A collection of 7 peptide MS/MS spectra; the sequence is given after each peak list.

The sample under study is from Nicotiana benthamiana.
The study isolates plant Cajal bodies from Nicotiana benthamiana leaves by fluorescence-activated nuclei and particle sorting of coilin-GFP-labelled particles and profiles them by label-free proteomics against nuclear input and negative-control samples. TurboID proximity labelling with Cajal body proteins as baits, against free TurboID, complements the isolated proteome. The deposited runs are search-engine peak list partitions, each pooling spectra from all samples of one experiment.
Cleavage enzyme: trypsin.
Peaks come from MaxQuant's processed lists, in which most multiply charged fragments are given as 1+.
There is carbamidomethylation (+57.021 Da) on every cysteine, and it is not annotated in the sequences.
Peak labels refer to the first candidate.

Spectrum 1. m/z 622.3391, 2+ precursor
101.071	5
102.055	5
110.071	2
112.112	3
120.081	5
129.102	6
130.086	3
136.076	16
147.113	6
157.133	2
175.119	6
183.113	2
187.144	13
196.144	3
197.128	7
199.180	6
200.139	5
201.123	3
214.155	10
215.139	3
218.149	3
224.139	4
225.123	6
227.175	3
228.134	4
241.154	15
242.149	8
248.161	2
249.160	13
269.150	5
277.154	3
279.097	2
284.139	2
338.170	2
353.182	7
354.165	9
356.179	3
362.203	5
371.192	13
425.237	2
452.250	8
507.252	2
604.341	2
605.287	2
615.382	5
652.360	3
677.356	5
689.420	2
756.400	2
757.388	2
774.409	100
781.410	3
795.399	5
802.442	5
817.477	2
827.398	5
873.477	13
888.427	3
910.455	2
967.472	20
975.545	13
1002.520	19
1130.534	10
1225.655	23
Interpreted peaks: 101.07 = a1, 102.06 = immonium E, 175.12 = y1, 183.11 = internal LS-H2O, 197.13 = internal VP, 201.12 = internal LS, 214.16 = a2, 224.14 = b2-H2O, 225.12 = b2-NH3, 242.15 = b2, 353.18 = b3-H2O, 354.17 = b3-NH3, 371.19 = b3, 452.25 = b4-H2O, 507.25 = y5, 677.36 = y7, 756.40 = y8-H2O, 757.39 = y8-NH3, 774.41 = y8, 873.48 = y9, 1002.52 = y10
Hits: {"QLEVPGLSSASR": 0.90}
Calculated monoisotopic mass: 1242.6568 Da; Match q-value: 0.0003; Residues the ladder does not order: Q1-L2, G6-L7, S8-S11

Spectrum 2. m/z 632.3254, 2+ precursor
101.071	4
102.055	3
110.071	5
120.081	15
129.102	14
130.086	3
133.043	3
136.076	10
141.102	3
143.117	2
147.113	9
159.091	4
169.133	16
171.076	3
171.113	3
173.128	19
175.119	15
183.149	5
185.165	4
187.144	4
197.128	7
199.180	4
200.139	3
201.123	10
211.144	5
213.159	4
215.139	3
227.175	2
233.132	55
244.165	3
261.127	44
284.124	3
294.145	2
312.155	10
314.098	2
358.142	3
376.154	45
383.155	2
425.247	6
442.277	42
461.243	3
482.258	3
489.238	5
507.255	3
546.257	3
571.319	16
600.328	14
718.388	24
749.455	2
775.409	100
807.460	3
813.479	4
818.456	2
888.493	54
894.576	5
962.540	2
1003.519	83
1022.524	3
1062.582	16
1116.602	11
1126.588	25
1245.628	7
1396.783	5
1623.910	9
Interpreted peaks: 102.06 = immonium E, 120.08 = immonium F, 143.12 = internal LG-CO, 171.11 = internal LG, 175.12 = y1, 197.13 = b2-CH4SO, 233.13 = a2, 261.13 = b2, 312.16 = b3-CH4SO, 358.14 = b3-H2O, 376.15 = b3, 425.25 = y4-NH3, 442.28 = y4, 461.24 = a4, 482.26 = b5-CH4SO, 489.24 = b4, 546.26 = b5, 571.32 = y5, 600.33 = parent-CH4SO++, 718.39 = y6, 775.41 = y7, 888.49 = y8, 1003.52 = y9, 1116.60 = y10
Hits: {"M(+15.99)LDLGFEPAVR": 0.99}
Calculated monoisotopic mass: 1262.6329 Da; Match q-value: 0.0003; Residues the ladder does not order: P8-V10

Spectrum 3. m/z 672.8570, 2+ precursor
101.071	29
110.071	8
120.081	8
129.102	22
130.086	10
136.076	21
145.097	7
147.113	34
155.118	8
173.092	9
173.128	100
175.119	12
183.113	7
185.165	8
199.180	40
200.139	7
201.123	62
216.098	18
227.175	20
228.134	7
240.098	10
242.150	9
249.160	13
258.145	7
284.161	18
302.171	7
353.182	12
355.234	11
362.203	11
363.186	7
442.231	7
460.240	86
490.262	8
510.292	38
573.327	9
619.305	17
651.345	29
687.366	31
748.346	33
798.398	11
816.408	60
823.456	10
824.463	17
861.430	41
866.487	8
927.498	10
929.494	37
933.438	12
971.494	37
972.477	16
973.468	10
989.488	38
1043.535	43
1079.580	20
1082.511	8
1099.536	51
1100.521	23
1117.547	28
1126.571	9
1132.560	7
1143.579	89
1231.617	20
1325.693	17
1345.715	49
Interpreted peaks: 129.10 = y1-H2O, 130.09 = y1-NH3, 147.11 = y1, 173.13 = a2, 183.11 = b2-H2O, 201.12 = b2, 258.15 = y2-H2O, 284.16 = b3-H2O, 302.17 = b3, 363.19 = y3, 442.23 = y4-H2O, 460.24 = y4, 573.33 = y5, 687.37 = y6, 798.40 = y7-H2O, 816.41 = y7, 929.49 = y8, 1043.54 = y9, 1126.57 = y10-H2O, 1231.62 = y11
Hits: {"LSTNLENLPSEK": 0.99}
Calculated monoisotopic mass: 1343.6933 Da; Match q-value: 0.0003; Residues the ladder does not order: S10-E11

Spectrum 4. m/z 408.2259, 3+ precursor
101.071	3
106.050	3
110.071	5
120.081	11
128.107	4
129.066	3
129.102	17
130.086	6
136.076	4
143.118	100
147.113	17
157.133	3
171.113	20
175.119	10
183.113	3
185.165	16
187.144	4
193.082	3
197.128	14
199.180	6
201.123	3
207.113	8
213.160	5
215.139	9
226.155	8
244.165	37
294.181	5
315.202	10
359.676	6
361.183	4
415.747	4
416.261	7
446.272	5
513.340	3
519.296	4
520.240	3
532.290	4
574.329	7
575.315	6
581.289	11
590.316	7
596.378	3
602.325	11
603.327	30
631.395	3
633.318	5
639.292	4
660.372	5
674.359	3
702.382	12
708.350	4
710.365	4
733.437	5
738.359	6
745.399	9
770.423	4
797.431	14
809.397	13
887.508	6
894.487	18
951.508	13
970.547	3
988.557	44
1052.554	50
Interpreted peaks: 110.07 = immonium H, 129.10 = y1-H2O, 130.09 = y1-NH3, 143.12 = a2, 147.11 = y1, 171.11 = b2, 187.14 = internal IT-CO, 197.13 = internal IT-H2O, 215.14 = internal IT, 226.16 = y2-H2O, 244.17 = y2, 315.20 = y3, 513.34 = y5, 596.38 = y6-CH4SO, 660.37 = y6, 733.44 = y7-CH4SO, 745.40 = b8-CH4SO, 797.43 = y7, 809.40 = b8, 887.51 = y9-CH4SO, 894.49 = y8, 951.51 = y9, 988.56 = y10-CH4SO, 1052.55 = y10
Hits: {"GITGPHM(+15.99)VVAPK": 0.99}
Calculated monoisotopic mass: 1221.6540 Da; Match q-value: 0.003; Residues the ladder does not order: G1-I2

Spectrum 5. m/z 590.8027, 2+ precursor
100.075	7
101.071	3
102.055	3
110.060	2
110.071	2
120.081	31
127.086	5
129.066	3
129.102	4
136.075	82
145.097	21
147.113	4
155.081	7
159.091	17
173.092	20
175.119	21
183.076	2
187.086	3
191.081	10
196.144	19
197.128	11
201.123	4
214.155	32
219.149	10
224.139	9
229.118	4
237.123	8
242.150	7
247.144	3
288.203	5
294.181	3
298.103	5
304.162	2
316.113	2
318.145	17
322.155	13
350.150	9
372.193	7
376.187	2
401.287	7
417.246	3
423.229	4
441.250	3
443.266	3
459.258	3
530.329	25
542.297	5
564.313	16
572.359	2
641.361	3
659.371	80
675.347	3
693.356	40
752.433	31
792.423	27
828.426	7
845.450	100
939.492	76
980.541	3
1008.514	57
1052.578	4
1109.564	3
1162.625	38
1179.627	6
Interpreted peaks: 102.06 = immonium E, 136.08 = immonium Y, 145.10 = a2, 155.08 = b2-H2O, 159.09 = immonium W, 173.09 = b2, 175.12 = y1, 288.20 = y2, 318.15 = b3-H2O, 322.16 = internal YW-CO, 350.15 = internal YW, 401.29 = y3, 423.23 = y6++, 530.33 = y4, 641.36 = y5-H2O, 659.37 = y5, 828.43 = y6-NH3, 845.45 = y6, 1008.51 = y7, 1109.56 = y8
Hits: {"ATYWEELLR": 0.99}
Calculated monoisotopic mass: 1179.5924 Da; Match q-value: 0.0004; Residues the ladder does not order: none

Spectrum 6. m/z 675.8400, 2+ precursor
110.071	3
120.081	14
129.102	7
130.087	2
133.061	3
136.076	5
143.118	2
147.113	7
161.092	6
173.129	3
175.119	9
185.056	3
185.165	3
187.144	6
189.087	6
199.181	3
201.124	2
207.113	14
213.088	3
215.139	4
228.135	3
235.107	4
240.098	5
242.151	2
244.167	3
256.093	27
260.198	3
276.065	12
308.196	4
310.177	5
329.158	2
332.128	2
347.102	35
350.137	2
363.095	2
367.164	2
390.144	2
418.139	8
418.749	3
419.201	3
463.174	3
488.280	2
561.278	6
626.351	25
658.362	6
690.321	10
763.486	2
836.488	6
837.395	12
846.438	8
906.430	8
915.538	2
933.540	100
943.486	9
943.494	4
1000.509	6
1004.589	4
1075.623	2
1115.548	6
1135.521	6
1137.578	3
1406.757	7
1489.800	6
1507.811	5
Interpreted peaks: 129.10 = y1-H2O, 130.09 = y1-NH3, 147.11 = y1, 260.20 = y2, 276.07 = b2, 308.20 = internal PPL, 347.10 = b3, 367.16 = internal PPGD, 390.14 = a4, 418.14 = b4, 418.75 = y8++, 626.35 = y6, 836.49 = y8, 915.54 = y9-H2O, 933.54 = y9, 1075.62 = y11
Hits: {"DCAAPPLPPGDLK": 0.99}
Calculated monoisotopic mass: 1349.6649 Da; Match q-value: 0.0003; Residues the ladder does not order: D1-C2, P6-L7, P8-D11

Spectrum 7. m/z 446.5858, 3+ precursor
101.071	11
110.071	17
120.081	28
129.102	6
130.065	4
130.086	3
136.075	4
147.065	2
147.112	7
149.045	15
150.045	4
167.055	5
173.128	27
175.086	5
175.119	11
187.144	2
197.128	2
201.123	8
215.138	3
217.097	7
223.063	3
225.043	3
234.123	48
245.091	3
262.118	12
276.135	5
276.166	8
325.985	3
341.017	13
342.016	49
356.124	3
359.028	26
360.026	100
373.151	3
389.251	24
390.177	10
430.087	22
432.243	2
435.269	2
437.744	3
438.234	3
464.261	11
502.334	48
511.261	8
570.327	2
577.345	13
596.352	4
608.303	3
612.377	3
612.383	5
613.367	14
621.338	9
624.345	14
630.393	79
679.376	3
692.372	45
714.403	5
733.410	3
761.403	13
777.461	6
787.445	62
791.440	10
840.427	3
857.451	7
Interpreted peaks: 101.07 = immonium Q, 110.07 = immonium H, 120.08 = immonium F, 175.12 = y1, 437.74 = b7++, 464.26 = y4, 511.26 = b4, 577.35 = y5, 596.35 = a5, 624.35 = b5, 714.40 = y6, 733.41 = a6, 761.40 = b6
Hits: {"RQPEIHLFAAR": 0.90}
Calculated monoisotopic mass: 1336.7364 Da; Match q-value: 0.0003; Residues the ladder does not order: R1-E4, F8-A10